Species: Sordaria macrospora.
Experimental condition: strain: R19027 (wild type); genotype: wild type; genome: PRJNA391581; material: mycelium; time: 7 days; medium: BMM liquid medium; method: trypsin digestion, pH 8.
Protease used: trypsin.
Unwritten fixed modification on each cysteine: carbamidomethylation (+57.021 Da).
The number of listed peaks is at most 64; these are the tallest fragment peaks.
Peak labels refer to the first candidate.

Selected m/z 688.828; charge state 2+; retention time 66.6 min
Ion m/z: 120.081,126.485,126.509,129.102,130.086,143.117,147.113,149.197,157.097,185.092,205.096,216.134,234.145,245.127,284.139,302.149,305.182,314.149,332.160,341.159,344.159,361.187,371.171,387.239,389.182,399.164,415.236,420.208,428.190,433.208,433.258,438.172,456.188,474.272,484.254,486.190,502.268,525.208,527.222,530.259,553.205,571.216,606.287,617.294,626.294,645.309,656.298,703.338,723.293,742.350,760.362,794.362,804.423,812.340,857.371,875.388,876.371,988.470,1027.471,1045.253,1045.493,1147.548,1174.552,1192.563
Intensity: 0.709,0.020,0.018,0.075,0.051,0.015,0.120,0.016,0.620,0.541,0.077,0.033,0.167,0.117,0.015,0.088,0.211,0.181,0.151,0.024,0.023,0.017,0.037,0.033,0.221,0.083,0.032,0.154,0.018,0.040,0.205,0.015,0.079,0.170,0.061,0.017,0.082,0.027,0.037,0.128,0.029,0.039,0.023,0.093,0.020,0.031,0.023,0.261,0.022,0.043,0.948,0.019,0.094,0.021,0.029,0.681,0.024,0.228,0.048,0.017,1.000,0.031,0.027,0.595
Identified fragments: 147.113 -> y1 +K, 234.145 -> y2 +S, 305.182 -> y3 +A, 420.208 -> y4 +D, 606.287 -> y5 +W, 703.338 -> y6 +P, 760.362 -> y7 +G, 875.388 -> y8 +D, 988.470 -> y9 +L, 1045.493 -> y10 +G, 1192.563 -> y11 +F, 645.309 -> y12++ +P, 185.092 -> b2 +SP, 332.160 -> b3 +F, 389.182 -> b4 +G, 502.268 -> b5 +L, 617.294 -> b6 +D, 129.102 -> y1-H2O, 130.086 -> y1-NH3, 216.134 -> y2-H2O, 742.350 -> y7-H2O, 857.371 -> y8-H2O, 1174.552 -> y11-H2O, 314.149 -> b3-H2O, 371.171 -> b4-H2O, 484.254 -> b5-H2O, 656.298 -> b7-H2O, 157.097 -> a2, 361.187 -> a4, 474.272 -> a5, 205.096 -> internal FG, 245.127 -> internal PF, 284.139 -> internal PW, 302.149 -> internal PFG, 341.159 -> internal GPW, 399.164 -> internal PWD, 415.236 -> internal PFGL, 433.208 -> internal FGLD, 456.188 -> internal DGPW, 530.259 -> internal PFGLD, 120.081 -> imm(F)
Proposed sequence: SPFGLDGPWDASK
Estimated confidence: very high, 99%
Mods: none
Formula: C63H89N15O20
Explained intensity: 91%
Bonds covered: 12 of 12
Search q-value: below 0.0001
Source protein: AB hydrolase-1 domain-containing protein (SMACR_09322, A0A8S8ZMF7)
Location: 294-306